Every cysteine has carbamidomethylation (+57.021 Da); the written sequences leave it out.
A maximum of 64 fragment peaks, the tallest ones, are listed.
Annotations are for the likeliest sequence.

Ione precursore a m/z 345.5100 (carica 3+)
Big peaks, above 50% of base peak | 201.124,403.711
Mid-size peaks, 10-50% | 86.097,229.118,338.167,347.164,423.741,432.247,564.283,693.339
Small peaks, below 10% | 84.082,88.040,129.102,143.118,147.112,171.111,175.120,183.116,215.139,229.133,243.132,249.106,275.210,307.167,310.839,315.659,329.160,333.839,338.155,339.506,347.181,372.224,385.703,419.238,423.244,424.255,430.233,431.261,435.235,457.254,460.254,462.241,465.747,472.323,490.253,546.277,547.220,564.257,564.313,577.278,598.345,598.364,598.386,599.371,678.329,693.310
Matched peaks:
- 147.11: y1 +K
- 275.21: y2 +K
- 435.24: y3 +C
- 564.28: y4 +E
- 693.31: y5 +E
- 347.16: y5++
- 403.71: y6++ +L
- 460.25: y7++ +L
- 307.17: y7+++
- 229.12: b2 +DL
- 129.10: y1-H2O
- 546.28: y4-H2O
- 338.16: y5-H2O++
- 88.04: a1
- 201.12: a2
- 339.51: prec-H2O+++
- 215.14: internal LE-CO
- 243.13: internal LE
- 547.22: internal EECK
- 86.10: imm(L/I)
Match: DLLEECKK, probability 0.99
Calculated monoisotopic mass: 1033.5114 Da
Share of listed intensity explained: 62%
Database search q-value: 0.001
Organism: Homo sapiens
Observed mass: 1033.508 Da

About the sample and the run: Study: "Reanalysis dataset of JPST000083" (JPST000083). The analysed material came from Homo sapiens. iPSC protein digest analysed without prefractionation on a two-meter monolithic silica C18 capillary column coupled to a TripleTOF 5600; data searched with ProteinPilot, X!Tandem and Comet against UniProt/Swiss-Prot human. Experimental condition: strain: 414C2 induced pluripotent stem cell line; material: cells. Cleaved with trypsin. These spectra were measured on TripleTOF 5600.